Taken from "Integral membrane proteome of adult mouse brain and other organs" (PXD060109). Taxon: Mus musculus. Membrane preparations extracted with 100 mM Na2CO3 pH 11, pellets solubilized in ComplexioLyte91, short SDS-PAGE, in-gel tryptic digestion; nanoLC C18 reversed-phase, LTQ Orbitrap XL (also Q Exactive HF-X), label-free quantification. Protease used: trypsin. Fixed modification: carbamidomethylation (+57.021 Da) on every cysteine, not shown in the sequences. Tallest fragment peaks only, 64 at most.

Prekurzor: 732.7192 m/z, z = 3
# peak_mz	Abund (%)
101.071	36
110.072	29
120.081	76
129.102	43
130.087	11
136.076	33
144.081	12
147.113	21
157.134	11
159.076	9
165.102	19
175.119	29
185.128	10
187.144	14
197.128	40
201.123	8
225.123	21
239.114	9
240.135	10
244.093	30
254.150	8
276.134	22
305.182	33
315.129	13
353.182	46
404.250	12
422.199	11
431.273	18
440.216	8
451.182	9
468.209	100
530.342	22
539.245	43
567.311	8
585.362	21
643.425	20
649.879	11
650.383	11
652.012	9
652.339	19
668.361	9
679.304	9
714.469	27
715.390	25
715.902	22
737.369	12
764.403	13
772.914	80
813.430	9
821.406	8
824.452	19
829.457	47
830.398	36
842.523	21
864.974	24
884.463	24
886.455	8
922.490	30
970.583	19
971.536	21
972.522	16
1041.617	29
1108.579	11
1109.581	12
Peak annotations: 175.12 y1 +R | 431.27 y3 +QK | 530.34 y4 +V | 643.43 y5 +L | 714.47 y6 +A | 842.52 y7 +Q | 970.58 y8 +Q | 1041.62 y9 +A | 585.36 y10(2+) +K | 649.88 y11(2+) +E | 772.91 y13(2+) +DM | 829.46 y14(2+) +I | 864.97 y15(2+) +A | 922.49 y16(2+) +D | 225.12 b2 +(pyro)-QI | 353.18 b3 +Q | 468.21 b4 +D | 539.25 b5 +A | 764.40 y13-17(2+) | 451.18 b4-17 | 197.13 a2 | 440.22 a4 | 157.13 internal AI-28 | 185.13 internal AI | 244.09 internal QD | 315.13 internal QDA | 101.07 imm(Q) | 650.38 y11(2+) M+1
Candidates:
* (pyro)-QIQDAIDMEKAQQALVQKR (99%)
Elemental formula: C93H158N28O31S | Calculated mass: 2195.1369 Da | Mass error: -0.5 ppm | Explained intensity: 55% | Cleavages seen: 15 of 18 | Protein match: ATP synthase peripheral stalk subunit b, mitochondrial (Atp5pb, Q9CQQ7) | Location: 145-163 | Species: Mus musculus | Order not fixed by the main ion series: Q1-I2, D7-M8, Q17-K18
Probable co-eluting peptide: FQVTHTVALGTIGESNYHFGVTYVGTK [z=4] - 147.11 y1 | 276.13 b2 | 305.18 y3 | 404.25 y4 | 567.31 y5 | 668.36 y6 | 813.43 b7 | 824.45 y8 | 884.46 b8 | 1108.58 y10